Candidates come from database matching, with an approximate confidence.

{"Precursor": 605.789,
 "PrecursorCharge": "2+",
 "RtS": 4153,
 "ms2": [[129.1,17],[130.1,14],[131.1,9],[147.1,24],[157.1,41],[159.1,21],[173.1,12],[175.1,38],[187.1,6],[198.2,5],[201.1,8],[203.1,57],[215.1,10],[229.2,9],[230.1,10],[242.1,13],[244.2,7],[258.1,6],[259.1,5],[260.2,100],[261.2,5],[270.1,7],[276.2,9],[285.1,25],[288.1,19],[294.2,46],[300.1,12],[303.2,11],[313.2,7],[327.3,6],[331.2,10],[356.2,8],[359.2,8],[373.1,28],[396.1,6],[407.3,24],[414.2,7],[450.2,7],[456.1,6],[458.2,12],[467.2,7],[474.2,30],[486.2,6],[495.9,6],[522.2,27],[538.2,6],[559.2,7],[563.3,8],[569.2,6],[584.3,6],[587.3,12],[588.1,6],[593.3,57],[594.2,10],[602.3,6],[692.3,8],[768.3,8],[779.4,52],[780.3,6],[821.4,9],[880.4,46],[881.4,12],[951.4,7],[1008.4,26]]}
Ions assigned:
147.1: y1 +K
294.2: y2 +F
407.3: y3 +I
522.2: y4 +D
593.3: y5 +A
779.4: y6 +W
880.4: y7 +T
951.4: y8 +A
1008.4: y9 +G
203.1: b2 +SD
260.2: b3 +G
331.2: b4 +A
129.1: y1-H2O
276.2: y2-H2O
288.1: y5-H2O++
242.1: b3-H2O
313.2: b4-H2O
414.2: b5-H2O
175.1: a2
303.2: a4
159.1: Imm-W
594.2: y5 M+1
780.3: y6 M+1
881.4: y7 M+1
First choice: SDGATWADIFK, firm
Modifications: none; Chemical formula: C55H79N13O18; Theoretical neutral mass: 1209.5666 Da; Matched intensity: 62%; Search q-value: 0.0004; Protein: Putative phospholipase B-like 2 (PLBD2, Q8NHP8); Protein positions: 357-367; Observed mass: 1209.563 Da

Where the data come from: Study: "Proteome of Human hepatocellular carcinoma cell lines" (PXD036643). organism=Homo sapiens. Experimental condition: run type: fraction series; strain: HCCLM3; material: cultured cells; health: hepatocellular carcinoma; medium: DMEM with 10% fetal bovine serum; extract: whole-cell lysate tryptic peptides, high-pH reversed-phase fractionated; fraction: 4. The protease used was trypsin. Tandem mass spectra were obtained on Q Exactive HF by means of HCD fragmentation. Fragments were measured at unit resolution, so match them within 0.5 m/z.